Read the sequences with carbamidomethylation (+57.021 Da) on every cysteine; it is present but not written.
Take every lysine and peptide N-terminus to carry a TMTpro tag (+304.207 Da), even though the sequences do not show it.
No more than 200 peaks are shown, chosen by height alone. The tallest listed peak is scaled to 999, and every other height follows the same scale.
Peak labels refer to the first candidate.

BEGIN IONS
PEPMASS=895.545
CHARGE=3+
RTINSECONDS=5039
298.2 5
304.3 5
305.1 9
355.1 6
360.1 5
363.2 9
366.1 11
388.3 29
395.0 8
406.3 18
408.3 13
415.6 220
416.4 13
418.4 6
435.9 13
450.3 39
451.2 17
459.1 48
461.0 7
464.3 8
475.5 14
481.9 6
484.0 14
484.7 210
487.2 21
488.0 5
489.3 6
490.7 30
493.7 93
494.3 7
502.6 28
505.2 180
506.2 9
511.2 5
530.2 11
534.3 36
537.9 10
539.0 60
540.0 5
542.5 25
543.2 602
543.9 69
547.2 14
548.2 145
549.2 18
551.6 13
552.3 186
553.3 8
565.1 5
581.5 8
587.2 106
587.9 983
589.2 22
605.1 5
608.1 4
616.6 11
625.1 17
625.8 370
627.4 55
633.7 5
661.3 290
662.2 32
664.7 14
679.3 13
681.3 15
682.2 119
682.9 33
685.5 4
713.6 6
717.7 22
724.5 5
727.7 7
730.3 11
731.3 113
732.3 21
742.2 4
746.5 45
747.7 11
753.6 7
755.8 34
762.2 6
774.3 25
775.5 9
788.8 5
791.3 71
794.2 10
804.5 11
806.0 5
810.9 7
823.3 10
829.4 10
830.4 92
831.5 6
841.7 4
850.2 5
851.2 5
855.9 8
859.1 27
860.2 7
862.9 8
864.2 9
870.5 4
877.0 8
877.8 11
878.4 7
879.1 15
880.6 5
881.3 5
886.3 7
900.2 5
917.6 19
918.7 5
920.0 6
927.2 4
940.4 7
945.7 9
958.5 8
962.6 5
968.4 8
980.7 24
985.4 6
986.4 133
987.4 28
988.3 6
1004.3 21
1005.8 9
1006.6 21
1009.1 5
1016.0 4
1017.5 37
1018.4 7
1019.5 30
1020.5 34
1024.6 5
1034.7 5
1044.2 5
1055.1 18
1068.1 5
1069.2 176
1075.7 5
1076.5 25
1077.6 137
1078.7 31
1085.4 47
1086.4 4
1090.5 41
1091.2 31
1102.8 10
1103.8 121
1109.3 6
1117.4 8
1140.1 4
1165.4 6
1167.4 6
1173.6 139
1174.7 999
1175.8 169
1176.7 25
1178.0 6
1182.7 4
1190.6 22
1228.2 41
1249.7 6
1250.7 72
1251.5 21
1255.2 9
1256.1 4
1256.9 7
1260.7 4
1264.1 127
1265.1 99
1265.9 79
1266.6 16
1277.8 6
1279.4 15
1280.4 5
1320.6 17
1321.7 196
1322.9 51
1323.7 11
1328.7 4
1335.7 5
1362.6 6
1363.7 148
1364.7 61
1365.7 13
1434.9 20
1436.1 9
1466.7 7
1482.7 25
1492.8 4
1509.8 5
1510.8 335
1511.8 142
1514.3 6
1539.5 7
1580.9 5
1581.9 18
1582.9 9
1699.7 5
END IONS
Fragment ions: 548.2 [y2], 980.7 [y3], 490.7 [y3²⁺], 1077.6 [y4], 1174.7 [y5], 587.9 [y5²⁺], 1321.7 [y6], 661.3 [y6²⁺], 791.3 [y8²⁺], 1090.5 [y14²⁺], 505.2 [b2], 731.3 [b4], 830.4 [b5], 415.6 [b5²⁺], 1004.3 [b7], 552.3 [b8²⁺], 1250.7 [b9], 625.8 [b9²⁺], 1363.7 [b10], 682.2 [b10²⁺], 1510.8 [b11], 755.8 [b11²⁺], 1069.2 [b14²⁺], 487.2 [b2-H2O], 986.4 [b7-H2O], 1085.4 [b8-H2O], 543.2 [b8-H2O²⁺], 506.2 [b2 13C], 549.2 [y2 13C], 732.3 [b4 13C], 831.5 [b5 13C], 987.4 [b7-H2O 13C], 1078.7 [y4 13C], 1086.4 [b8-H2O 13C], 1175.8 [y5 13C], 1251.5 [b9 13C], 1322.9 [y6 13C], 1364.7 [b10 13C], 1511.8 [b11 13C]
ID: TVPEVSSVFIFPPKPK
Confidence in the match: 0.99
PTMs: only the fixed ones
Molecular formula: C110[13C]21H209N21[15N]6O31
Calculated mass: 2683.6134 Da
Matched intensity: 69%
Bond coverage: 11 of 15
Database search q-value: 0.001
Cleavage: one end was not made by the enzyme
Order not fixed by the main ion series: T1-V2, P3-E4, P15-K16

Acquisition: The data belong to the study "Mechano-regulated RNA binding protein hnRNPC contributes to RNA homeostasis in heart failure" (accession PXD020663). The sample material stems from Homo sapiens. The protease here was trypsin. The measurements used Orbitrap Fusion Lumos as the mass spectrometer and CID for fragmentation. The fragment scans are low resolution (about ±0.5 m/z).